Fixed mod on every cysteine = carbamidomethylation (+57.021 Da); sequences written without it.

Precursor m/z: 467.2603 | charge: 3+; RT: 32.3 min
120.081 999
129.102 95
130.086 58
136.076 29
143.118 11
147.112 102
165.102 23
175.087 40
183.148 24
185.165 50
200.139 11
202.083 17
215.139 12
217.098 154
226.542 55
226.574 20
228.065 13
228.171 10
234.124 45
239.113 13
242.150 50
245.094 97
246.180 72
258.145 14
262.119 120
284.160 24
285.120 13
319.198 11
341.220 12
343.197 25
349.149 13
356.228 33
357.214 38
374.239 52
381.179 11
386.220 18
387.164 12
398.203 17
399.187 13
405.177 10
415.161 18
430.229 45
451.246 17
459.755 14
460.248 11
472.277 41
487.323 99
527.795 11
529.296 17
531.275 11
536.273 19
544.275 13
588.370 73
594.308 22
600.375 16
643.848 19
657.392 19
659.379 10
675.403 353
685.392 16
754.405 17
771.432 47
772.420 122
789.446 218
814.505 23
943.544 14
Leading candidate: IVDEETLKPVEK
Probability: 90%
Mass error: -1.1 ppm
Intensity explained: 14%
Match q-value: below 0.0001
Protein match: Pantothenate synthetase (panC, H9UED8)
Protein positions: 243-254
Taxon: Fervidobacterium pennivorans
Precursor neutral mass: 1398.759 Da
Termini: one end was not made by the enzyme
Fragment ions:
129.10 y1-H2O
130.09 y1-NH3
147.11 y1
185.17 a2
258.15 y2-H2O
357.21 y3-H2O
472.28 y4
527.80 y9-H2O²⁺
594.31 y10²⁺
600.38 y5
643.85 y11²⁺
814.51 y7
943.54 y8

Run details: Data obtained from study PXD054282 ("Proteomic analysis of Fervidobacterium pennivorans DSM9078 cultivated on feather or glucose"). The sample material stems from Fervidobacterium pennivorans DSM 9078. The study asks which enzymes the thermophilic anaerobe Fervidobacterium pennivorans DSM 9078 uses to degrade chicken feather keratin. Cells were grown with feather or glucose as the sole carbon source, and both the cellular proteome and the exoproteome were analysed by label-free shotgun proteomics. Sample conditions: strain: DSM 9078; genome: CP003260. Protein digestion was performed with trypsin. The instrument in this experiment was Orbitrap Exploris 480.